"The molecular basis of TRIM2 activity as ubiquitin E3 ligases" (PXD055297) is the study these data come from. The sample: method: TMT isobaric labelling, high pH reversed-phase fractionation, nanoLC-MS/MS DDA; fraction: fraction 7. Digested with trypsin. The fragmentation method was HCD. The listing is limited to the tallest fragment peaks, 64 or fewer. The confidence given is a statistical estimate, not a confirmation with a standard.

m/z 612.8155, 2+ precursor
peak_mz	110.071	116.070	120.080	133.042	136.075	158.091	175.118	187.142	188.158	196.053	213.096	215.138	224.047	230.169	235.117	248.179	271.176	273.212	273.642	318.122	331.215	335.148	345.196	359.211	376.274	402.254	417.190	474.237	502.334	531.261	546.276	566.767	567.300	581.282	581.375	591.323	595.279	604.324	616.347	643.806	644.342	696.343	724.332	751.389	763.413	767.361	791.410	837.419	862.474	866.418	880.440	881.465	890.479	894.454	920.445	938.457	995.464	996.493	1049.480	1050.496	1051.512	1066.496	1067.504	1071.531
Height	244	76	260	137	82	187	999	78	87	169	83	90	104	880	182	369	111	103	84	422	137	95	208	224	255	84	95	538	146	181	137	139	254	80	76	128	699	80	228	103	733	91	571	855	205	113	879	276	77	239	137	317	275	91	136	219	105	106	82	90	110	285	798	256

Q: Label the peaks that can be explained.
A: y1 at 175.12 | y2 at 335.15 | y4 at 581.28 | y6 at 751.39 | y7 at 866.42 | b1 at 359.21 | b2 at 474.24 | b3 at 531.26 | b4 at 644.34 | b5 at 791.41 | b6 at 890.48 | y1-NH3 at 158.09 | y2-NH3 at 318.12 | y3-NH3 at 417.19 | a1 at 331.22 | a4 at 616.35 | a5 at 763.41 | F immonium at 120.08 | C(cam) immonium at 133.04 | intact tag at 230.17

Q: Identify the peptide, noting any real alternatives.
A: (tmt)-EDGLFVC(cam)R
Conf.: very high, 99%

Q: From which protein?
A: Transcription regulator protein BACH2 (BACH2, Q9BYV9, Homo sapiens), residues 137 to 144 (shared; other genes: 1).

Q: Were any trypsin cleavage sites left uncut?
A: The peptide contains none.

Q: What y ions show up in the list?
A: y1, y2, y4, y6 and y7.